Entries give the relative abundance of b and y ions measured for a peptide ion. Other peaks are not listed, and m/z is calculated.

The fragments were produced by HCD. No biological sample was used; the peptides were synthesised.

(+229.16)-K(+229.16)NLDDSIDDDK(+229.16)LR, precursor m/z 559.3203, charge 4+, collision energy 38
175.119 : 999 (y1); 438.261 : 916 (y5++); 522.808 : 888 (b5++); 323.234 : 749 (y3++); 380.748 : 721 (y4++);
465.295 : 500 (b4++); 566.324 : 472 (b6++); 595.833 : 444 (y8++); 680.380 : 416 (b8++); 687.387 : 389 (b12+++);
649.693 : 305 (b11+++); 737.893 : 278 (b9++); 795.407 : 250 (b10++); 653.346 : 222 (y9++); 294.218 : 166 (b1++);
351.239 : 166 (b2++); 407.781 : 166 (b3++); 622.866 : 139 (b7++); 552.317 : 111 (y7++); 710.859 : 111 (y10++);
288.203 : 83 (y2); 824.423 : 83 (y12++); 495.775 : 55 (y6++); 587.428 : 55 (b1); 990.542 : 55 (y6)

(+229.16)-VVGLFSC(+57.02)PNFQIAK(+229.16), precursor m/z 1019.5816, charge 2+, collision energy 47
329.239 : 999 (b1); 485.328 : 689 (b3); 428.307 : 380 (b2); 376.276 : 330 (y1); 598.413 : 320 (b4);
447.313 : 260 (y2); 745.481 : 120 (b5); 560.397 : 80 (y3); 832.513 : 70 (b6); 992.544 : 30 (b7);
688.456 : 20 (y4); 835.524 : 20 (y5)

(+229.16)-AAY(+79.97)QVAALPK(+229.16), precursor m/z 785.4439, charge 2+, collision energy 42
473.328 : 999 (y2); 301.207 : 290 (b1); 743.333 : 290 (b4); 372.244 : 240 (b2); 913.438 : 230 (b6);
376.276 : 180 (y1); 984.475 : 180 (b7); 842.401 : 170 (b5); 615.274 : 150 (b3); 586.413 : 100 (y3);
728.487 : 90 (y5); 657.450 : 60 (y4); 1097.559 : 50 (b8); 827.555 : 30 (y6)

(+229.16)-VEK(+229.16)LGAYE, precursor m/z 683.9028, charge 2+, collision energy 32
610.376 : 999 (b7++); 528.845 : 939 (b6++); 493.326 : 340 (b5++); 464.815 : 310 (b4++); 329.239 : 250 (b1);
458.281 : 180 (b2); 1038.567 : 170 (y7); 909.524 : 100 (y6); 311.124 : 90 (y2); 815.539 : 40 (b3);
1056.682 : 30 (b6); 148.060 : 20 (y1); 552.266 : 20 (y5); 985.645 : 20 (b5); 928.623 : 10 (b4)

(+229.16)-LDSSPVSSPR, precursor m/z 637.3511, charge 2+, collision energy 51
632.345 : 999 (b4); 458.281 : 824 (b2); 545.313 : 537 (b3); 175.119 : 524 (y1); 272.172 : 425 (y2);
816.421 : 287 (y8); 343.254 : 262 (b1); 359.204 : 137 (y3); 642.357 : 125 (y6); 446.236 : 100 (y4);
729.398 : 100 (b5); 828.466 : 75 (b6)

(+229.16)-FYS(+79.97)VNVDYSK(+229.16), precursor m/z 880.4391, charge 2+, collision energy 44
377.239 : 999 (b1); 626.371 : 490 (y3); 376.276 : 390 (y1); 463.308 : 350 (y2); 540.302 : 340 (b2);
741.398 : 170 (y4); 840.466 : 140 (y5); 954.509 : 40 (y6)

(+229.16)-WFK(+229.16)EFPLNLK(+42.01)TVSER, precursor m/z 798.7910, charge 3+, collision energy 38
598.847 : 999 (b5++); 525.313 : 979 (b4++); 1198.679 : 490 (y10); 760.937 : 480 (b8++); 175.119 : 430 (y1);
988.542 : 260 (y8); 416.250 : 240 (b1); 703.915 : 230 (b7++); 591.310 : 210 (y5); 817.479 : 210 (b9++);
599.843 : 200 (y10++); 647.373 : 160 (b6++); 990.062 : 160 (y14++); 460.792 : 150 (b3++); 874.499 : 150 (y7);
1101.626 : 130 (y9); 391.194 : 110 (y3); 563.318 : 110 (b2); 1345.747 : 110 (y11); 490.262 : 90 (y4);
902.532 : 80 (b10++); 916.528 : 80 (y13++); 1049.618 : 70 (b4); 1110.627 : 70 (b14++); 1196.687 : 60 (b5);
1474.790 : 50 (y12); 304.162 : 40 (y2); 920.576 : 40 (b3); 953.056 : 40 (b11++); 381.211 : 20 (y6++);
673.377 : 10 (y11++); 1406.824 : 10 (b7)

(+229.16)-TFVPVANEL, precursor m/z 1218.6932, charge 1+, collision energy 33
577.355 : 999 (b3); 478.286 : 659 (b2); 773.476 : 210 (b5); 642.346 : 170 (y6); 331.218 : 140 (b1);
844.513 : 100 (b6); 1087.599 : 90 (b8); 958.556 : 60 (b7); 674.407 : 40 (b4); 741.414 : 20 (y7)

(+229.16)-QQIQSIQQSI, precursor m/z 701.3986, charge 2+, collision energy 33
814.462 : 999 (b5); 727.430 : 739 (b4); 927.546 : 629 (b6); 599.371 : 549 (b3); 1055.605 : 430 (b7);
219.134 : 320 (y2); 486.287 : 290 (b2); 132.102 : 110 (y1); 347.193 : 110 (y3); 358.229 : 90 (b1);
1183.663 : 90 (b8)

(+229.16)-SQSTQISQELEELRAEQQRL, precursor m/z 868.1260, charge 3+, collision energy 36
761.399 : 999 (b5); 874.483 : 480 (b6); 507.296 : 470 (y8++); 633.341 : 370 (b4); 445.261 : 330 (b2);
744.400 : 330 (y6); 544.320 : 320 (y4); 317.202 : 310 (b1); 450.754 : 310 (y7++); 692.881 : 300 (y11++);
532.293 : 260 (b3); 571.817 : 220 (y9++); 636.339 : 220 (y10++); 961.515 : 210 (b7); 864.947 : 180 (y14++);
1218.616 : 170 (b9); 1079.559 : 160 (y18++); 1030.029 : 150 (b16++); 1143.588 : 140 (y19++); 1158.087 : 130 (b18++);
673.363 : 120 (y5); 288.203 : 100 (y2); 929.989 : 100 (b14++); 416.262 : 90 (y3); 921.489 : 90 (y15++);
1094.058 : 70 (b17++); 132.102 : 60 (y1); 1013.585 : 60 (y8); 1036.043 : 60 (y17++); 1089.574 : 60 (b8);
757.402 : 40 (y12++); 821.431 : 40 (y13++); 985.519 : 40 (y16++); 1331.700 : 40 (b10); 1460.743 : 40 (b11);
372.704 : 30 (y6++)

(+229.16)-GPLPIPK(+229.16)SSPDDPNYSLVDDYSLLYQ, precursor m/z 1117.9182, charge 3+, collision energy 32
831.977 : 999 (b12++); 310.140 : 391 (y2); 668.424 : 378 (b9++); 147.076 : 310 (y1); 707.465 : 283 (b5);
937.525 : 283 (b14++); 1119.115 : 283 (b17++); 774.464 : 216 (b11++); 1062.573 : 216 (b16++); 1168.649 : 203 (b18++);
1019.057 : 189 (b15++); 497.328 : 149 (b3); 581.392 : 149 (b7++); 1283.676 : 108 (b20++); 624.908 : 81 (b8++);
1226.162 : 67 (b19++); 423.224 : 54 (y3)